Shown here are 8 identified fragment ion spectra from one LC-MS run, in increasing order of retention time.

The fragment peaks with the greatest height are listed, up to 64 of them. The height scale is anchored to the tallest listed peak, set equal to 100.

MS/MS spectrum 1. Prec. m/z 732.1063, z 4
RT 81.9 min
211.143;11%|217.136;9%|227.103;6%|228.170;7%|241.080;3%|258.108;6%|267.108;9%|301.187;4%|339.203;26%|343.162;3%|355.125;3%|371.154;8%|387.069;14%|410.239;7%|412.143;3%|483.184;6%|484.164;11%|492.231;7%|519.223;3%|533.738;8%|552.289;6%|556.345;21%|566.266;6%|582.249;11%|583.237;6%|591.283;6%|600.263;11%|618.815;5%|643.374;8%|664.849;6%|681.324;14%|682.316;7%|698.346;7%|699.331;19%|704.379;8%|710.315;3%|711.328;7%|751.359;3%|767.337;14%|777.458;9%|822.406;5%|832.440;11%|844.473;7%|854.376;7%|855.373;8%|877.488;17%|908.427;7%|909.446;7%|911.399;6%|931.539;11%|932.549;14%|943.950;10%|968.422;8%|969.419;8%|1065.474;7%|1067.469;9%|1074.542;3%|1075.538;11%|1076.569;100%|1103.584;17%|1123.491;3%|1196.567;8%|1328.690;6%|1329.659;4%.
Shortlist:
1) QEN(deam)GAVVPLQAGDGEEGPAPEPHSPPSKK picked at isotope +2, high, 90%
Fragment annotation:
y5: 556.345
y6: 643.374
y8: 877.488
y10: 1103.584
y10^2: 552.289
y13: 1328.690
y13^2: 664.849
y16^2: 822.406
y18^2: 908.427
y19^2: 943.950
b2: 258.108
b6: 600.263
b7: 699.331
b2-NH3: 241.080
b3-H2O: 355.125
b4-H2O: 412.143
b5-H2O: 483.184
b5-NH3: 484.164
b6-H2O: 582.249
b6-NH3: 583.237
b7-H2O: 681.324
int. PLQ: 339.203
int. N(deam)GAV: 343.162
int. PLQA: 410.239

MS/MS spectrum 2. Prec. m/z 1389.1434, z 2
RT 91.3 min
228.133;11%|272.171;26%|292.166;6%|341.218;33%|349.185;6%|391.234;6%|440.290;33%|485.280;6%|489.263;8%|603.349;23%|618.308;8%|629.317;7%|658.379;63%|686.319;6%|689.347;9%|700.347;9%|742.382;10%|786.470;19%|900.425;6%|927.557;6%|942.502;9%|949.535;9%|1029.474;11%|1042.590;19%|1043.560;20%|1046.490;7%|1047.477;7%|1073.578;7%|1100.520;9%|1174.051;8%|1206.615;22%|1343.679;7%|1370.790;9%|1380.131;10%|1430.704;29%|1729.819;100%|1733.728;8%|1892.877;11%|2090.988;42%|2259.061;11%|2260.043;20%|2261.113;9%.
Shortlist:
1) GSASQSPAPTYPSDSHYTSLEQNVPR picked at isotope +1, high, 90%
Fragment annotation:
y2: 272.171
y4: 485.280
y6: 742.382
y8: 942.502
y9: 1043.560
y10: 1206.615
y11: 1343.679
y12: 1430.704
y15: 1729.819
y16: 1892.877
y18: 2090.988
y20: 2259.061
b8: 686.319
b11: 1047.477
b17: 1733.728
b11-H2O: 1029.474
precursor-NH3^2: 1380.131

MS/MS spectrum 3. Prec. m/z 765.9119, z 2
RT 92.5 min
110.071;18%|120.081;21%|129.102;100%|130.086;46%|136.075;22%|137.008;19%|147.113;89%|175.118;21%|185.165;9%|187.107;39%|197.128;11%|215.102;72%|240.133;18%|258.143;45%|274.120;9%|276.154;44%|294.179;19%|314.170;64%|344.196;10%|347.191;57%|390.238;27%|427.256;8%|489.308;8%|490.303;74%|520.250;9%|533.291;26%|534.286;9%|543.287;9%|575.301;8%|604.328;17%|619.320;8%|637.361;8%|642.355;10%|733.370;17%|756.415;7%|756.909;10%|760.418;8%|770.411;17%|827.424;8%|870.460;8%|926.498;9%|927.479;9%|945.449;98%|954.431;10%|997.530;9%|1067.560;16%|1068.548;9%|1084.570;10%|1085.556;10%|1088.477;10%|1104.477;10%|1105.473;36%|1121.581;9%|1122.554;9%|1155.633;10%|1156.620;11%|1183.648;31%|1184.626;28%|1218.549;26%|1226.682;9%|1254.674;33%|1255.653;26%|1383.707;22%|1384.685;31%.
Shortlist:
1) TREGVVQGVASVAEK picked at isotope +1, high, 90%
Fragment annotation:
y1: 147.113
y2: 276.154
y3: 347.191
y5: 533.291
y6: 604.328
y8: 760.418
b5: 543.287
b6: 642.355
b7: 770.411
b9: 926.498
b10: 997.530
b11: 1084.570
b12: 1183.648
b13: 1254.674
b14: 1383.707
y1-H2O: 129.102
y1-NH3: 130.086
y2-H2O: 258.143
y9-H2O: 870.460
y13-NH3: 1255.653
a13: 1226.682
precursor-H2O^2: 756.415
precursor-NH3^2: 756.909

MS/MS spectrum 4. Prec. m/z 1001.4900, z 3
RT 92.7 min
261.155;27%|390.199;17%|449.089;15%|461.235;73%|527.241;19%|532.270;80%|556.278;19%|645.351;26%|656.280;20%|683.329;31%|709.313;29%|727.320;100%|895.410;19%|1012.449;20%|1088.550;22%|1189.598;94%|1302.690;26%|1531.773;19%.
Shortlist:
1) TPEAQEAPATQASSTTQLTDTQVLAAENK picked at isotope +1, high, 85%
Fragment annotation:
y2: 261.155
y3: 390.199
y4: 461.235
y5: 532.270
y6: 645.351
y10: 1088.550
y11: 1189.598
y12: 1302.690
y14: 1531.773
b5: 527.241
b6: 656.280
b7: 727.320
b9: 895.410
b7-H2O: 709.313

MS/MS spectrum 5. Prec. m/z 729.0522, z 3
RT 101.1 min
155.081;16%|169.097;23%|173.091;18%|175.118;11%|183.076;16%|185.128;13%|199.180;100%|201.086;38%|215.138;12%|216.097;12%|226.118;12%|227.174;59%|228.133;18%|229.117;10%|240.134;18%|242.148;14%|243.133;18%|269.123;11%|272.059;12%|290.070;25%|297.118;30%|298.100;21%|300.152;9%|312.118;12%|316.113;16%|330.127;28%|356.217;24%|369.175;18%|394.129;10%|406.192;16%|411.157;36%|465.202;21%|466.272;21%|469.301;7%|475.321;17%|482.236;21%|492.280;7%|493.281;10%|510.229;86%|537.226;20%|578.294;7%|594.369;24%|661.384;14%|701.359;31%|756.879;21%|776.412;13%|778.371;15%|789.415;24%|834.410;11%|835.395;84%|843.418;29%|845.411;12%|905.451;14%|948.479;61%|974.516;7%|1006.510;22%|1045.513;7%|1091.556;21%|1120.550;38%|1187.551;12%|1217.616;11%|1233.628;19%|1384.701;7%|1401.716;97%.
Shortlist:
1) LLEAEVQPAINTEDADLSKK picked at isotope +1, very high, 99%
Fragment annotation:
y4: 475.321
y6: 661.384
y7: 776.412
y8: 905.451
y9: 1006.510
y10: 1120.550
y11: 1233.628
y13: 1401.716
y13^2: 701.359
b2: 227.174
b3: 356.217
y13-NH3: 1384.701
y14-NH3^2: 756.879
a2: 199.180
int. EDA-H2O: 298.100
int. AEV: 300.152
int. EAE-H2O: 312.118
int. EDA: 316.113
int. EAE: 330.127

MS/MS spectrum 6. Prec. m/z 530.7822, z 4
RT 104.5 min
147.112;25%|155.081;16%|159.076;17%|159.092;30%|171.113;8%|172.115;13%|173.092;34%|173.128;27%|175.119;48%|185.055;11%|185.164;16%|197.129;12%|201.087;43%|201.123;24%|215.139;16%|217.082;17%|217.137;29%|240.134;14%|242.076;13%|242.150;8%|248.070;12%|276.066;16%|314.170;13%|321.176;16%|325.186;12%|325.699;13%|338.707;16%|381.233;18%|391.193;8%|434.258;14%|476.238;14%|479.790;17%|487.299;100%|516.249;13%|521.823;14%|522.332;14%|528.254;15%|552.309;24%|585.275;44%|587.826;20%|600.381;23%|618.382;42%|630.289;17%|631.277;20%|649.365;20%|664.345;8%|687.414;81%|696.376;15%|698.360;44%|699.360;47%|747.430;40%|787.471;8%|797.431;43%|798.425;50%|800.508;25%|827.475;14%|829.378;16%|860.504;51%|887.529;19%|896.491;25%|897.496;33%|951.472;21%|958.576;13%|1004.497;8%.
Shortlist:
1) QKEFDPTVTDASLSLPSKR picked at isotope +1, very high, 99%
Fragment annotation:
y1: 175.119
y4: 487.299
y5: 600.381
y6: 687.414
y7: 800.508
y8: 887.529
y9: 958.576
y9^2: 479.790
y11^2: 587.826
y18^3: 664.345
b2-NH3: 240.134
b4-NH3: 516.249
b5-H2O: 630.289
b5-NH3: 631.277
b7-NH3: 829.378

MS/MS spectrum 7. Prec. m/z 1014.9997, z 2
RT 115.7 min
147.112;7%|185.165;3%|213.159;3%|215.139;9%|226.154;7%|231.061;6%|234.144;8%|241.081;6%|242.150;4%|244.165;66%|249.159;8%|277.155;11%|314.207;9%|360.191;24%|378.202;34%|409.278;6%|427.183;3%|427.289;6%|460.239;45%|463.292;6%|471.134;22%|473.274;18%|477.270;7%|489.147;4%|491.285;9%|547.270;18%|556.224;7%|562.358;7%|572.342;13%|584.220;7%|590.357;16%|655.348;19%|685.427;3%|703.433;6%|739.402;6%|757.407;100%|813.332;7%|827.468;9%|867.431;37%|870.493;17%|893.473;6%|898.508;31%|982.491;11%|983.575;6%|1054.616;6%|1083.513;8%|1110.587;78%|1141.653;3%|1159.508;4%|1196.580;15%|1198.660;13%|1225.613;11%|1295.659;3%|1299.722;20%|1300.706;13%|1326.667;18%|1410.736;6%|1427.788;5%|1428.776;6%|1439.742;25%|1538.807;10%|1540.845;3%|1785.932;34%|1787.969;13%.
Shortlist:
1) EEN(deam)DIQTGSALLPLSPESK, very high, 98%
Fragment annotation:
y1: 147.112
y2: 234.144
y4: 460.239
y5: 547.270
y7: 757.407
y8: 870.493
y9: 983.575
y10: 1054.616
y11: 1141.653
y12: 1198.660
y13: 1299.722
y14: 1427.788
y15: 1540.845
b4: 489.147
b11: 1159.508
y7-H2O: 739.402
y14-NH3: 1410.736
b2-H2O: 241.081
b4-H2O: 471.134
b5-H2O: 584.220
b7-H2O: 813.332

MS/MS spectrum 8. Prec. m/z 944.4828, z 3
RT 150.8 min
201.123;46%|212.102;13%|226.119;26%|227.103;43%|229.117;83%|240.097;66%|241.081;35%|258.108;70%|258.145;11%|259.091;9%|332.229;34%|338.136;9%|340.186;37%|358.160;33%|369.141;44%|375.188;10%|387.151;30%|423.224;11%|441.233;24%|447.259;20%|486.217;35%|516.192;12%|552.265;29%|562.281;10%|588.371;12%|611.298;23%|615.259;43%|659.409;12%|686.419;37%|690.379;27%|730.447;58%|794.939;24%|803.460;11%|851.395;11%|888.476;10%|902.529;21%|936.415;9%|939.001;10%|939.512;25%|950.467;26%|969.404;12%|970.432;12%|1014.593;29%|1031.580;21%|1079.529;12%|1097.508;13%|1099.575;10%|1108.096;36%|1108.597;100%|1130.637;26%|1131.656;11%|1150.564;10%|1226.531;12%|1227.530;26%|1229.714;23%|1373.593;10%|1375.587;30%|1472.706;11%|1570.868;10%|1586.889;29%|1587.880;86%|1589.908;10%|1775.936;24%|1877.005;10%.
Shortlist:
1) VEEQEPELTSTPNFVVEVIKN(deam)DGKK picked at isotope +1, high, 85%
Fragment annotation:
y3: 332.229
y4: 447.259
y5: 562.281
y6: 690.379
y7: 803.460
y8: 902.529
y9: 1031.580
y10: 1130.637
y11: 1229.714
y14: 1587.880
y16: 1775.936
y16^2: 888.476
y17: 1877.005
y17^2: 939.001
y20^2: 1108.597
b2: 229.117
b3: 358.160
b4: 486.217
b5: 615.259
y20-H2O^2: 1099.575
b11-NH3: 1226.531
a2: 201.123
int. PN: 212.102
int. EP: 227.103
int. EQ-H2O: 240.097
int. EE-H2O: 241.081
int. EQ: 258.108
int. EE: 259.091
int. PEL: 340.186
int. EEQ-H2O: 369.141
int. EEQ: 387.151
int. PELT: 441.233
int. EEQE: 516.192
b11-NH3 M+1: 1227.530

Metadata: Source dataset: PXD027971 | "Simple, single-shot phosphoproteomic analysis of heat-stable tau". Species listed for the study: Macaca mulatta and Rattus norvegicus. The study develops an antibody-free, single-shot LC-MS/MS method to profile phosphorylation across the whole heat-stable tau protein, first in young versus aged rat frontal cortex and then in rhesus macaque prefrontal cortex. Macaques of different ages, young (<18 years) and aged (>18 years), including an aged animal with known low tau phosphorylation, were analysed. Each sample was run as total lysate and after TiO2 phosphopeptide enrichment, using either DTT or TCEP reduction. Peptides were generated by digestion with trypsin. Which instrument? Q Exactive.